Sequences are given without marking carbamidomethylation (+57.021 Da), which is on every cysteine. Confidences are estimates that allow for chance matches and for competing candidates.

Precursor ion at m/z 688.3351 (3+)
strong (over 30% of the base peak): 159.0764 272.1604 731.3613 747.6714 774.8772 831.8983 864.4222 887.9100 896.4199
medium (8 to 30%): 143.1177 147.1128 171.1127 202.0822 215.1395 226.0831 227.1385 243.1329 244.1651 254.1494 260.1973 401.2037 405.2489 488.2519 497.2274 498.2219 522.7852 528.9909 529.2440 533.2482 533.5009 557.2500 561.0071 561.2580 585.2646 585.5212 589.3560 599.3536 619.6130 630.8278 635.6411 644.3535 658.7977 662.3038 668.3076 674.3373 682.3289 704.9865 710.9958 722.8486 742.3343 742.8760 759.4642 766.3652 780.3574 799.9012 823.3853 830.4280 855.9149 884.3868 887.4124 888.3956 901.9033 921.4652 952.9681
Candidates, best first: {"TGLENSNSTDTLWRPM(+15.99)PK": 0.99}
Molecular formula: C87H139N25O31S; Calculated monoisotopic mass: 2061.9790 Da; Mass error: +2.2 ppm; Explained intensity: 67%; Order not shown by the fragments: T1-G2, T9-D10, T11-L12, P15-M16
Annotation:
* 143.1177 = GL-CO internal
* 147.1128 = y1
* 159.0764 = b2
* 171.1127 = GL internal
* 202.0822 = NS internal
* 215.1395 = TL internal
* 227.1385 = y2-NH3
* 243.1329 = LE internal
* 244.1651 = y2
* 254.1494 = b3-H2O
* 272.1604 = b3
* 401.2037 = b4
* 488.2519 = y4
* 498.2219 = b5-NH3
* 522.7852 = y8^2
* 630.8278 = y10^2
* 635.6411 = y16^3
* 644.3535 = y5
* 674.3373 = y11^2
* 682.3289 = precursor-H2O^3
* 722.8486 = y12-NH3^2
* 731.3613 = y12^2
* 742.8760 = y13-CH4SO^2
* 766.3652 = y13-NH3^2
* 774.8772 = y13^2
* 799.9012 = y14-CH4SO^2
* 823.3853 = y14-NH3^2
* 830.4280 = y6
* 831.8983 = y14^2
* 864.4222 = y15-CH4SO^2
* 887.4124 = y15-H2O^2
* 887.9100 = y15-NH3^2
* 896.4199 = y15^2
* 901.9033 = b16-NH3^2
* 952.9681 = y16^2

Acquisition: Sample source (organism): Homo sapiens. Sample details: strain: U2OS; treatment: hydroxyurea; time: 24 h; extract: His10-SUMO-2 conjugate purification (denaturing). The enzyme used for digestion was trypsin. Fragmentation used: HCD.